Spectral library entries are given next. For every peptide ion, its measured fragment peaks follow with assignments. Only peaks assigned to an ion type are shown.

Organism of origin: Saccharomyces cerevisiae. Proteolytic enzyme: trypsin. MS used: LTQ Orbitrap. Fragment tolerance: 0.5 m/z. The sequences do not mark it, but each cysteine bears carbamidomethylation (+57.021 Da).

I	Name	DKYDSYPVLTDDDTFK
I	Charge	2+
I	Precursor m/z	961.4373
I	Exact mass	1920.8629
m/e	rel. int. [%]	assignment
395.32	5	y(3)
510.30	11	y(4)
522.31	12	b(4)
609.30	3	b(5)
625.36	12	y(5)
740.40	9	y(6)
754.24	13	b(6)-H2O
758.41	7	y(13) 2+
772.24	28	b(6)
773.31	4	b(6) iso1
841.34	17	y(7)
904.06	24	y(15) 2+
936.36	5	y(8)-H2O
952.08	11	precursor-H2O 2+
1063.45	3	b(9)-H2O
1081.39	8	b(9)
1150.50	100	y(10)
1151.59	21	y(10) iso1
1182.54	4	b(10)
1297.57	11	b(11)
1313.67	11	y(11)
1400.53	18	y(12)
1401.58	5	y(12) iso1
1412.60	7	b(12)
1515.51	9	y(13)
1516.60	5	y(13) iso1
1527.48	6	b(13)
1678.65	7	y(14)
ID confidence: very high

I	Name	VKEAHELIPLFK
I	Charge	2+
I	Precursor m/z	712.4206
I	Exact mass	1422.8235
m/e	rel. int. [%]	assignment
294.27	8	y(2)
357.21	8	b(3)
504.31	89	y(4)
505.43	17	y(4) iso1
565.38	15	b(5)
566.23	7	b(5) iso1
598.87	13	y(10) 2+
617.43	11	y(5)
662.95	11	y(11) 2+
694.47	56	b(6)
703.34	42	precursor-H2O 2+
730.45	16	y(6)
807.39	16	b(7)
859.53	21	y(7)
860.66	7	y(7) iso1
902.45	10	b(8)-H2O
920.46	100	b(8)
921.51	31	b(8) iso1
996.51	28	y(8)
997.66	9	y(8) iso1
1067.43	19	y(9)
1130.57	18	b(10)
1131.63	9	b(10) iso1
1196.55	17	y(10)
1197.62	7	y(10) iso1
1277.76	11	b(11)
1278.83	7	b(11) iso1
ID confidence: very high